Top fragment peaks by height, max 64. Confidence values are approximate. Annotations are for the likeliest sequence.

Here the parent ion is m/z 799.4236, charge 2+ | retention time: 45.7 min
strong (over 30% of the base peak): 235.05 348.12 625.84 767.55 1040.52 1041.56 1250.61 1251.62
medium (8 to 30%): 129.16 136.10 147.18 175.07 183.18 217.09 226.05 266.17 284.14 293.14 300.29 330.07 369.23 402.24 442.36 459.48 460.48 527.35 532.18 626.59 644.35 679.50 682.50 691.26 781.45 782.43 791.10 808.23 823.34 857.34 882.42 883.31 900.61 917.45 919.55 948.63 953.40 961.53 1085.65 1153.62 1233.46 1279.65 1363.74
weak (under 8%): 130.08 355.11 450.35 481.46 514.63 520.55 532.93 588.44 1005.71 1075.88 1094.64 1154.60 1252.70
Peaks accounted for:
y1	175.07
b2-H2O	217.09
b2	235.05
b3-H2O	330.07
b3	348.12
y3	402.24
y11++	625.84
y5	644.35
y12++	682.50
y6	781.45
y7	882.42
y8	953.40
y9	1040.52
y9 isotope	1041.56
y10	1153.62
y10 isotope	1154.60
y11	1250.61
y12	1363.74
Top candidate: M[Oxidation]SLPISATHLEINR (high)
Modified residues: oxidation on M1 | Formula: C68H116N20O22S | Theoretical neutral mass: 1596.8294 Da | Bond coverage: 10 of 13 | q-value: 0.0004 | Species: Xenopus laevis

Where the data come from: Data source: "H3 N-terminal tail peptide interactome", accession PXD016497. Sampled organism(s): Xenopus laevis. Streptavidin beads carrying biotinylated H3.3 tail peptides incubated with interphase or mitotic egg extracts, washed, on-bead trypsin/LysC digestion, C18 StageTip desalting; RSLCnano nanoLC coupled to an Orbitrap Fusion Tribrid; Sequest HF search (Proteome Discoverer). Sample conditions: material: egg extract; extract: biotinylated H3.3 N-terminal tail peptide pull-down, streptavidin beads. The proteins had been digested by trypsin. Frag. method: HCD. Fragment tolerance: 0.5 m/z.